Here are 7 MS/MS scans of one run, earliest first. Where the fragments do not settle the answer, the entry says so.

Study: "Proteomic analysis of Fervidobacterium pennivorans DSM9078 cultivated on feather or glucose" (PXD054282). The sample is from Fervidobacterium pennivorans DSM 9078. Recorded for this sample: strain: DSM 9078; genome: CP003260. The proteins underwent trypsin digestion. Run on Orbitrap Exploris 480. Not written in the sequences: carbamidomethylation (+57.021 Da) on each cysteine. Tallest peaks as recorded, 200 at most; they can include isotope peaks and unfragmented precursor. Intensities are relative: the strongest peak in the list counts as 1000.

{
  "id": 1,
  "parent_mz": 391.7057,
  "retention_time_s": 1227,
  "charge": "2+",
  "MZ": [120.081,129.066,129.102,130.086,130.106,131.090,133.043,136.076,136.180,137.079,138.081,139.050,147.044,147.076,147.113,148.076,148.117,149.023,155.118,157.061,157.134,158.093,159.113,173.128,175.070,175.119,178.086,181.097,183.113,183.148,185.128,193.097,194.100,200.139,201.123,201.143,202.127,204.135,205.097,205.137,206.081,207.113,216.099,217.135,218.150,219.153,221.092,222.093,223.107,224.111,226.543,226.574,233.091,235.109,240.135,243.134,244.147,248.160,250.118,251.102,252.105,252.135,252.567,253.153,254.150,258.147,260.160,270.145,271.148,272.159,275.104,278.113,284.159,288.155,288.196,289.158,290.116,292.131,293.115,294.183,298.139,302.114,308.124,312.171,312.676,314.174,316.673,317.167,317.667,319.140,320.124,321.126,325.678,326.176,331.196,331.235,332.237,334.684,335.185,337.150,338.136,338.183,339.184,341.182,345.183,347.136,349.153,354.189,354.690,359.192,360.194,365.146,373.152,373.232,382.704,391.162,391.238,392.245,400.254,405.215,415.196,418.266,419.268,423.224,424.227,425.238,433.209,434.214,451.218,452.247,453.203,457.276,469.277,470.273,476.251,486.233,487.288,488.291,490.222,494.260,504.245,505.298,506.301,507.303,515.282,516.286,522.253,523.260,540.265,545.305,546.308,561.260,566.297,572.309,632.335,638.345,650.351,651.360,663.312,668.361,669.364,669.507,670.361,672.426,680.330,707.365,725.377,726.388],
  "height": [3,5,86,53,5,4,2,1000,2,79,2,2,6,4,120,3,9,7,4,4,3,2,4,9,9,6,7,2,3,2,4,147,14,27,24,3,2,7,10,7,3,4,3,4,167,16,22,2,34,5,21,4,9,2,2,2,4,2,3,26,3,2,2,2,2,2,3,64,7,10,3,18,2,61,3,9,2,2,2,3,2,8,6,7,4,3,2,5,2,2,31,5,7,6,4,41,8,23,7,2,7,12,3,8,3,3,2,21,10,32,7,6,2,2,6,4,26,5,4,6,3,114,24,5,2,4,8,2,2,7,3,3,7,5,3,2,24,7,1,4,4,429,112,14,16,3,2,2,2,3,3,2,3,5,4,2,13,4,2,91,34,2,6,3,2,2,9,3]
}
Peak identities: 147.113 y1, 218.150 y2, 331.235 y3, 418.266 y4, 505.298 y5, 253.153 y5^2, 668.361 y6, 334.684 y6^2, 725.377 y7, 278.113 b3, 365.146 b4, 129.102 y1-18, 130.086 y1-17, 200.139 y2-18, 201.123 y2-17, 400.254 y4-18, 487.288 y5-18, 244.147 y5-18^2, 650.351 y6-18, 325.678 y6-18^2, 707.365 y7-18, 354.189 y7-18^2, 347.136 b4-18, 250.118 a3, 337.150 a4, 382.704 precursor-18^2, 147.076 int(SS-28), 157.061 int(SS-18), 157.134 int(LA-28), 175.070 int(SS), 185.128 int(LA), 193.097 int(GY-28), 221.092 int(GY), 223.107 int(YS-28), 233.091 int(YS-18), 251.102 int(YS), 254.150 int(SLA-18), 270.145 int(SSL-18), 272.159 int(SLA), 288.155 int(SSL), 290.116 int(GYS-18), 308.124 int(GYS), 320.124 int(YSS-18), 338.136 int(YSS), 359.192 int(SSLA), 451.218 int(YSSL), 136.076 imm. Y, 130.106 y1-18 M+1, 131.090 y1-17 M+1, 137.079 imm. Y M+1, 138.081 imm. Y M+2, 148.117 y1 M+1, 194.100 int(GY-28) M+1, 201.143 y2-18 M+1, 202.127 y2-17 M+1, 219.153 y2 M+1, 222.093 int(GY) M+1, 224.111 int(YS-28) M+1, 252.105 int(YS) M+1, 271.148 int(SSL-18) M+1, 289.158 int(SSL) M+1, 321.126 int(YSS-18) M+1, 332.237 y3 M+1, 335.185 y6^2 M+1, 354.690 y7-18^2 M+1, 360.194 int(SSLA) M+1, 419.268 y4 M+1, 488.291 y5-18 M+1, 506.301 y5 M+1, 507.303 y5 M+2, 651.360 y6-18 M+1, 669.364 y6 M+1, 670.361 y6 M+2
Best candidate: GGYSSLAK (prob. 99%)
Species: Fervidobacterium pennivorans

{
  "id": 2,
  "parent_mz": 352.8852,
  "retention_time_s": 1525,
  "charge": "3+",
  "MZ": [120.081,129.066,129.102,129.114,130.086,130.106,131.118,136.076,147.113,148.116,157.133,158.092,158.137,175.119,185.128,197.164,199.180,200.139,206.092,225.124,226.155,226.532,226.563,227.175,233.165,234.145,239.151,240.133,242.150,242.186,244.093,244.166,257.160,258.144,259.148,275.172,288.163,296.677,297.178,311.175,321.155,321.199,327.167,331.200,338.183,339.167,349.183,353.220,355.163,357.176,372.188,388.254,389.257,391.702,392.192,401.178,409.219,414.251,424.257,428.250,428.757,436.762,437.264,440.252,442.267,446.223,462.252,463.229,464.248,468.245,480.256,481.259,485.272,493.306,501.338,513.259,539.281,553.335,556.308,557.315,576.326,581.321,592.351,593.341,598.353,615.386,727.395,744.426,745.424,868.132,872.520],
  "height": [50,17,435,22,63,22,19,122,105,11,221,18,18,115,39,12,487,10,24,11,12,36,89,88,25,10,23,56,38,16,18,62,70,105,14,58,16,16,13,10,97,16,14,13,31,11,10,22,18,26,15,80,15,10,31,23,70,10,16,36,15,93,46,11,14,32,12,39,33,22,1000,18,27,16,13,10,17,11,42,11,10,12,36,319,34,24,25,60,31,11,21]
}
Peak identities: 147.113 y1, 275.172 y2, 388.254 y3, 501.338 y4, 615.386 y5, 744.426 y6, 872.520 y7, 436.762 y7^2, 493.306 y8^2, 185.128 b2, 442.267 b4, 556.308 b5, 129.102 y1-18, 130.086 y1-17, 257.160 y2-18, 258.144 y2-17, 598.353 y5-17, 727.395 y6-17, 428.250 y7-17^2, 424.257 b4-18, 539.281 b5-17, 157.133 a2, 339.167 int(ENL-18), 357.176 int(ENL), 372.188 int(KEN), 485.272 int(IKEN), 130.106 y1-18 M+1, 148.116 y1 M+1, 158.137 a2 M+1, 259.148 y2-17 M+1, 389.257 y3 M+1, 437.264 y7^2 M+1, 557.315 b5 M+1, 745.424 y6 M+1
Best candidate: AIKENLLQK (prob. 99%)
Species: Fervidobacterium pennivorans

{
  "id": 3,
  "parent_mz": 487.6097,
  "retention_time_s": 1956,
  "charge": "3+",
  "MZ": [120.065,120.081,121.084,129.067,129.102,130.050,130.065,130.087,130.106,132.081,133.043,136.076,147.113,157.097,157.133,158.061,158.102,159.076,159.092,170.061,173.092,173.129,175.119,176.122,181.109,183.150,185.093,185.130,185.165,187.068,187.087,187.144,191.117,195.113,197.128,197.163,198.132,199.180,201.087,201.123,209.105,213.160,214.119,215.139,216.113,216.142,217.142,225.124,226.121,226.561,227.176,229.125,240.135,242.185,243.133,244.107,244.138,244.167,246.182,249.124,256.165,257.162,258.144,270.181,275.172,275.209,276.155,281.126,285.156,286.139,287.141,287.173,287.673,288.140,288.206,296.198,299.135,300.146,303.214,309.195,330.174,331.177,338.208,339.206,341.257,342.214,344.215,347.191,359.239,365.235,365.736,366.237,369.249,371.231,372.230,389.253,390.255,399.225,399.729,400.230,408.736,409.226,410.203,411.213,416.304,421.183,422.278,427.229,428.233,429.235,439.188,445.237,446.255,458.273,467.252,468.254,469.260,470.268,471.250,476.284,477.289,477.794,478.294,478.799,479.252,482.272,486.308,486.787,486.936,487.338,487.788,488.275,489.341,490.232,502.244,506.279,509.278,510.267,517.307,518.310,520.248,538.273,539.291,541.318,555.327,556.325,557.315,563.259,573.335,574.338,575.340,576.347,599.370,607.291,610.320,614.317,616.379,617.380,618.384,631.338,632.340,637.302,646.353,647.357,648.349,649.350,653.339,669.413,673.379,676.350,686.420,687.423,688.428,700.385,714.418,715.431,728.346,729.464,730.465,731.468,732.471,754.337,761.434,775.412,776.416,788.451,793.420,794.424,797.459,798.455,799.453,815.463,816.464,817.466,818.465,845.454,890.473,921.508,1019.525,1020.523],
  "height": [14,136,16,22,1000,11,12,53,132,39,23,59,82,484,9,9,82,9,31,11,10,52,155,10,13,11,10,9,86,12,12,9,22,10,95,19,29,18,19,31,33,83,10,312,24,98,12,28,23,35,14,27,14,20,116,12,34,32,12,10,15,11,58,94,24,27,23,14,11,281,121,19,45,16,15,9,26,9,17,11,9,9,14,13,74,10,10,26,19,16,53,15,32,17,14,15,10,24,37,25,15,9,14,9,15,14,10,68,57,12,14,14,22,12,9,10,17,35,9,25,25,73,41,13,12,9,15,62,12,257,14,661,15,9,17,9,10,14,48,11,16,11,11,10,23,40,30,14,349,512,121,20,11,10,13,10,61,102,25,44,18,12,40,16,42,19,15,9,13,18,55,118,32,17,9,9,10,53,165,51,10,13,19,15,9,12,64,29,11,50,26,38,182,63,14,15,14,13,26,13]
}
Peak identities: no ion series assigned
Best candidate: unidentified

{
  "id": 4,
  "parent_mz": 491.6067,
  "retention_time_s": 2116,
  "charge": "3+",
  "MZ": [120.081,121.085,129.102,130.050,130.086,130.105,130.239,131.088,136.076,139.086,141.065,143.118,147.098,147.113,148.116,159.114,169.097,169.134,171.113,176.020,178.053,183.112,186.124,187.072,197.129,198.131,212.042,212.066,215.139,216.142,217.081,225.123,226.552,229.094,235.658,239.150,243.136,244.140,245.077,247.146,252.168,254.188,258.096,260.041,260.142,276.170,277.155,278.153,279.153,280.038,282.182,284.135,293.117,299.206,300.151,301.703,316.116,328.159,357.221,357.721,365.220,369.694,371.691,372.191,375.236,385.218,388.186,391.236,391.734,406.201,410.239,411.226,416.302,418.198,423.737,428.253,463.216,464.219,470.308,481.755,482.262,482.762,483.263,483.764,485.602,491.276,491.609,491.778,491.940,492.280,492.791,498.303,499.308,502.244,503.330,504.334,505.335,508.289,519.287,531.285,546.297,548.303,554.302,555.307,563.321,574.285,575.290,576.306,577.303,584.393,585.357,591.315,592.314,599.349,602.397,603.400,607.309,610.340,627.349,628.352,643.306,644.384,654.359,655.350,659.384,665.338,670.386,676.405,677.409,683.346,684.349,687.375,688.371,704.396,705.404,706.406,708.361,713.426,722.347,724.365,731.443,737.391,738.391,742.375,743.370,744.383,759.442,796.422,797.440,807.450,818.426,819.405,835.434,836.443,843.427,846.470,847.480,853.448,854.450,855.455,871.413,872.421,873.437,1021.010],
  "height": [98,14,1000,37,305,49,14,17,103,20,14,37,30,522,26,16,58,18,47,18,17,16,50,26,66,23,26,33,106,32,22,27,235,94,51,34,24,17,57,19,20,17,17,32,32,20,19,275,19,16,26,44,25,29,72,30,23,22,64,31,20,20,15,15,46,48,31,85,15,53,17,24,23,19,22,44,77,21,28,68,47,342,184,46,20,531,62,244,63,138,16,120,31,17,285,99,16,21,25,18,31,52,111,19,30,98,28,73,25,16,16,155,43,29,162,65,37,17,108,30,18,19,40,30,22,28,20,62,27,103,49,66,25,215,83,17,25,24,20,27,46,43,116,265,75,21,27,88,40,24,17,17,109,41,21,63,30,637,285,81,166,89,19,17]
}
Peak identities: 147.113 y1, 416.302 y3, 503.330 y4, 252.168 y4^2, 602.397 y5, 301.703 y5^2, 731.443 y6, 846.470 y7, 423.737 y7^2, 687.375 y11^2, 385.218 b3, 498.303 b4, 627.349 b5, 742.375 b6, 371.691 b6^2, 871.413 b7, 607.309 b10^2, 129.102 y1-18, 130.086 y1-17, 584.393 y5-18, 713.426 y6-18, 239.150 b2-17, 120.081 b2-17^2, 724.365 b6-18, 655.350 b11-17^2, 357.221 a3, 470.308 a4, 599.349 a5, 485.602 precursor-18^3, 491.609 precursor^3, 130.105 y1-18 M+1, 131.088 y1-17 M+1, 148.116 y1 M+1, 491.940 precursor^3 M+1, 499.308 b4 M+1, 504.334 y4 M+1, 505.335 y4 M+2, 603.400 y5 M+1, 628.352 b5 M+1, 847.480 y7 M+1, 872.421 b7 M+1
Best candidate: VRELEDEVSRLK (prob. 99%)
Species: Fervidobacterium pennivorans
Apparently also in the isolation window: KGIEYLMK (2+, m/z 491.28): 186.124 b2, 278.153 y2, 299.206 b3, 391.236 y3, 428.253 b4, 554.302 y4, 591.315 b5, 683.346 y5, 704.396 b6, 796.422 y6, 835.434 b7, 853.448 y7

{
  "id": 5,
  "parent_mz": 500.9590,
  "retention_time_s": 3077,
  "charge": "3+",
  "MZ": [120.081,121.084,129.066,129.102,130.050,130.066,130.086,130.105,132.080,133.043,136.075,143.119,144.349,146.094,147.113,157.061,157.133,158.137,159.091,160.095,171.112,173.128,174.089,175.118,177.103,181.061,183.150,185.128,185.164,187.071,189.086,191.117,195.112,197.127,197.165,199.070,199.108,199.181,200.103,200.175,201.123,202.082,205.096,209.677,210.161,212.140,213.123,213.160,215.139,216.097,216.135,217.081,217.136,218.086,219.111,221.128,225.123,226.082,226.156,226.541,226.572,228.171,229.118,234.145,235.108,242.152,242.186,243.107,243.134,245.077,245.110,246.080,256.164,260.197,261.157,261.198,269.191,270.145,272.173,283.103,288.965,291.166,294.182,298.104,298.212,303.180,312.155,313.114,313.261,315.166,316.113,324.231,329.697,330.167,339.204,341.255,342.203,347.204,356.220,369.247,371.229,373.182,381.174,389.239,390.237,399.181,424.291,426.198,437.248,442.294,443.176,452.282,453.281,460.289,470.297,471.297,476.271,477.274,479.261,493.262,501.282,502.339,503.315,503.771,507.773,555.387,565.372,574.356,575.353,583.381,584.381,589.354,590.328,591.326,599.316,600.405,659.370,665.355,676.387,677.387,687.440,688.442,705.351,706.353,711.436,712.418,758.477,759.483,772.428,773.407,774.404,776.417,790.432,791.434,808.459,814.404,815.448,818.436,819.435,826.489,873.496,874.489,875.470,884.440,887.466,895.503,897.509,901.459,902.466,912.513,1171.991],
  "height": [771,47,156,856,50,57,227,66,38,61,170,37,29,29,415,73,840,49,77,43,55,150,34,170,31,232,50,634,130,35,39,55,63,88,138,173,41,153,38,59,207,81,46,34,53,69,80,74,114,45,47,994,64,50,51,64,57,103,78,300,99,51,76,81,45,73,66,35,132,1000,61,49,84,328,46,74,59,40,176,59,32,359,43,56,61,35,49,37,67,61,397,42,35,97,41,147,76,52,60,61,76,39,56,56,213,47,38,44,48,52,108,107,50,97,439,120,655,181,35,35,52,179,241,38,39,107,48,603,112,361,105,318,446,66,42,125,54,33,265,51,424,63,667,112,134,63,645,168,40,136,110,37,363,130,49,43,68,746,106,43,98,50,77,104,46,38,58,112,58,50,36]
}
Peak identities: 147.113 y1, 260.197 y2, 389.239 y3, 476.271 y4, 589.354 y5, 676.387 y6, 790.432 y7, 228.171 b2, 341.255 b3, 470.297 b4, 583.381 b5, 711.436 b6, 356.220 b6^2, 912.513 b8, 129.102 y1-18, 130.086 y1-17, 242.186 y2-18, 371.229 y3-18, 773.407 y7-17, 901.459 y8-17, 507.773 y9-17^2, 210.161 b2-18, 324.231 b3-17, 452.282 b4-18, 565.372 b5-18, 808.459 b7-17, 200.175 a2, 313.261 a3, 555.387 a5, 312.155 int(ISE-18), 315.166 int(NSI), 330.167 int(ISE), 342.203 int(VIE), 261.198 y2 M+1, 471.297 b4 M+1, 477.274 y4 M+1, 584.381 b5 M+1, 677.387 y6 M+1, 774.404 y7-17 M+1, 791.434 y7 M+1, 902.466 y8-17 M+1
Best candidate: KVIEIQNSISELK (prob. 99%)
Species: Fervidobacterium pennivorans
Apparently also in the isolation window: DEALALVGSK (2+, m/z 501.78): 234.145 y2, 245.077 b2, 291.166 y3, 316.113 b3, 390.237 y4, 503.315 y5, 574.356 y6, 687.440 y7, 758.477 y8

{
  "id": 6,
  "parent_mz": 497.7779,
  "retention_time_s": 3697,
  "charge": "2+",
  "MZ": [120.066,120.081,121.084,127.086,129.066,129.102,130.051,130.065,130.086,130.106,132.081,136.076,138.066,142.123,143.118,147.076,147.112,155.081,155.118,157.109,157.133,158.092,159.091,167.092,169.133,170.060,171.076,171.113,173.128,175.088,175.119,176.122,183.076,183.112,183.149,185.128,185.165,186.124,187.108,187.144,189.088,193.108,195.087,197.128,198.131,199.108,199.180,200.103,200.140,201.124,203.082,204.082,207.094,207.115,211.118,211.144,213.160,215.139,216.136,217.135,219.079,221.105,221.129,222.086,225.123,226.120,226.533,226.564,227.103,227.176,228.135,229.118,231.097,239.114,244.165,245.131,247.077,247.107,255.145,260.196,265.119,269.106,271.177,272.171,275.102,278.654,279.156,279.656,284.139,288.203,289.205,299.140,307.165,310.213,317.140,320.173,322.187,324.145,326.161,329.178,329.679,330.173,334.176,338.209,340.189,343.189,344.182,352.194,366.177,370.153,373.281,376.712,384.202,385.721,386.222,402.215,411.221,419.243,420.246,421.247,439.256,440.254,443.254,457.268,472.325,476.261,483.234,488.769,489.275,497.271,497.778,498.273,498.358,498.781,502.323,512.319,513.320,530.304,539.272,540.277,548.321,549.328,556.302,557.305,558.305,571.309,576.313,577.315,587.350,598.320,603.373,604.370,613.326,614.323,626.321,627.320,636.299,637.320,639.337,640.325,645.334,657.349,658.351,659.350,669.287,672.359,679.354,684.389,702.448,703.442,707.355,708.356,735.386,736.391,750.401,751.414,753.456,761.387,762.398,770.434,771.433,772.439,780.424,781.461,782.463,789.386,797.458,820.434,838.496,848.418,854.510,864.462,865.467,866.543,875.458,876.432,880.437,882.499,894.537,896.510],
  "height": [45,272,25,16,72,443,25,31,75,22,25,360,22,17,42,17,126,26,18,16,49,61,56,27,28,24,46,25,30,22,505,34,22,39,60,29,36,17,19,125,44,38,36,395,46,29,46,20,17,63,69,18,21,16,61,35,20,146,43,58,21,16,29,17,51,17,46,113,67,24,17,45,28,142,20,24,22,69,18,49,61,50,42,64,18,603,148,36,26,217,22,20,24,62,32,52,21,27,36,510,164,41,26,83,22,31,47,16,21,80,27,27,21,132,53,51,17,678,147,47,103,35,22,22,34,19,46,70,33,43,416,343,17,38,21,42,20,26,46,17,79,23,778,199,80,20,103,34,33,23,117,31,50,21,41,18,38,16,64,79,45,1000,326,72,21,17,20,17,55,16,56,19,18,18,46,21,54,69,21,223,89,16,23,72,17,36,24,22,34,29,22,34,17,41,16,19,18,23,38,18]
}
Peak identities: 175.119 y1, 288.203 y2, 419.243 y3, 556.302 y4, 278.654 y4^2, 657.349 y5, 329.178 y5^2, 770.434 y6, 385.721 y6^2, 225.123 b2, 338.209 b3, 439.256 b4, 576.313 b5, 707.355 b6, 820.434 b7, 157.109 y1-18, 158.092 y1-17, 271.177 y2-17, 402.215 y3-17, 539.272 y4-17, 639.337 y5-18, 640.325 y5-17, 320.173 y5-18^2, 376.712 y6-18^2, 207.115 b2-18, 197.128 a2, 310.213 a3, 548.321 a5, 679.354 a6, 488.769 precursor-18^2, 497.778 precursor^2, 187.144 int(IT-28), 199.180 int(II-28), 211.118 int(TH-28), 215.139 int(IT), 217.135 int(MI-28), 221.105 int(TH-18), 227.176 int(II), 239.114 int(TH), 245.131 int(MI), 269.106 int(HM), 370.153 int(THM), 483.234 int(ITHM), 176.122 y1 M+1, 198.131 a2 M+1, 279.156 y4^2 M+1, 279.656 y4^2 M+2, 289.205 y2 M+1, 329.679 y5^2 M+1, 386.222 y6^2 M+1, 420.246 y3 M+1, 421.247 y3 M+2, 489.275 precursor-18^2 M+1, 540.277 y4-17 M+1, 549.328 a5 M+1, 557.305 y4 M+1, 558.305 y4 M+2, 577.315 b5 M+1, 658.351 y5 M+1, 659.350 y5 M+2, 708.356 b6 M+1, 771.433 y6 M+1, 772.439 y6 M+2
Best candidate: (pyro)-QIITHMIR (prob. 99%)
Species: Fervidobacterium pennivorans

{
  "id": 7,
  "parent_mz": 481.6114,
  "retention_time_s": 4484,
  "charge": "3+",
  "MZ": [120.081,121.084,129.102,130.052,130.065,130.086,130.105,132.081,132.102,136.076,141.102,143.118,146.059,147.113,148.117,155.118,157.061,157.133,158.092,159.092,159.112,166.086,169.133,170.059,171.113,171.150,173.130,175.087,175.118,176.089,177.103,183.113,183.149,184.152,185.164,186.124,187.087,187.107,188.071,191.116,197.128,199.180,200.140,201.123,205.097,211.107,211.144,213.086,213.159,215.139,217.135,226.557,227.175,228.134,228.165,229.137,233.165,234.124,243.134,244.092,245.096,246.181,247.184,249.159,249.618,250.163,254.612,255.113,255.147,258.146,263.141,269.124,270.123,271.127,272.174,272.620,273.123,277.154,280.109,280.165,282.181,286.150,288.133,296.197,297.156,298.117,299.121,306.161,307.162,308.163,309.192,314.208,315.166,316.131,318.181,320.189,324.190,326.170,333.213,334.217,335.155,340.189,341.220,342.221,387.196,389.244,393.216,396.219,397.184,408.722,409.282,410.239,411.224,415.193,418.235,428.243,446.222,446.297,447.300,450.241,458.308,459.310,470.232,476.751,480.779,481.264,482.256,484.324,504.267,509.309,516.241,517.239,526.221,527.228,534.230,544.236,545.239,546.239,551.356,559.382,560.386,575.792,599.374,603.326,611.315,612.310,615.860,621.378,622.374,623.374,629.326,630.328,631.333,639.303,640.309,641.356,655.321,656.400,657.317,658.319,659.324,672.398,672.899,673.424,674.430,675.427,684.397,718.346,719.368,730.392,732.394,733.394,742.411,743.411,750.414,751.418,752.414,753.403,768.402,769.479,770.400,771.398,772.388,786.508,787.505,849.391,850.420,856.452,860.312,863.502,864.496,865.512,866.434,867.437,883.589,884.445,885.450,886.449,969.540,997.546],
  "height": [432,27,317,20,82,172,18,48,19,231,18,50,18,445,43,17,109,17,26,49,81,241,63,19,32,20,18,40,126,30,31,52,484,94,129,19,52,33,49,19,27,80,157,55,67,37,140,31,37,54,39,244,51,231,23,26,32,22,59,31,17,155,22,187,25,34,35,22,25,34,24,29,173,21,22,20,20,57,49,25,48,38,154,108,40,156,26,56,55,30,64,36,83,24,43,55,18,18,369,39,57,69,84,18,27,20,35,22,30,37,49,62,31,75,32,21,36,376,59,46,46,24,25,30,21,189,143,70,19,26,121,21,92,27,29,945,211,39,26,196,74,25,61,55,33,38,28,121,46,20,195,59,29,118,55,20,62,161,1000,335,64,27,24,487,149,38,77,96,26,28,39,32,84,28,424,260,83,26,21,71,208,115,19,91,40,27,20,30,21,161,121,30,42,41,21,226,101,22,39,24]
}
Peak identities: 147.113 y1, 246.181 y2, 333.213 y3, 446.297 y4, 559.382 y5, 673.424 y6, 786.508 y7, 286.150 b2, 415.193 b3, 544.236 b4, 272.620 b4^2, 657.317 b5, 770.400 b6, 884.445 b7, 129.102 y1-18, 130.086 y1-17, 215.139 y4-17^2, 656.400 y6-17, 769.479 y7-17, 269.124 b2-17, 397.184 b3-18, 526.221 b4-18, 639.303 b5-18, 866.434 b7-18, 387.196 a3, 516.241 a4, 629.326 a5, 742.411 a6, 856.452 a7, 159.112 int(SV-28), 173.130 int(LS-28), 183.113 int(LS-18), 187.107 int(SV), 199.180 int(LL-28), 200.140 int(LN-28), 201.123 int(LS), 227.175 int(LL), 228.134 int(LN), 243.134 int(EL), 296.197 int(LLS-18), 314.208 int(LLS), 341.220 int(LLN), 148.117 y1 M+1, 229.137 int(LN) M+1, 247.184 y2 M+1, 334.217 y3 M+1, 342.221 int(LLN) M+1, 447.300 y4 M+1, 527.228 b4-18 M+1, 545.239 b4 M+1, 546.239 b4 M+2, 560.386 y5 M+1, 630.328 a5 M+1, 631.333 a5 M+2, 640.309 b5-18 M+1, 658.319 b5 M+1, 659.324 b5 M+2, 674.430 y6 M+1, 675.427 y6 M+2, 743.411 a6 M+1, 771.398 b6 M+1, 787.505 y7 M+1, 867.437 b7-18 M+1, 885.450 b7 M+1, 886.449 b7 M+2
Best candidate: EREELLNLLSVK (prob. 99%)
Species: Fervidobacterium pennivorans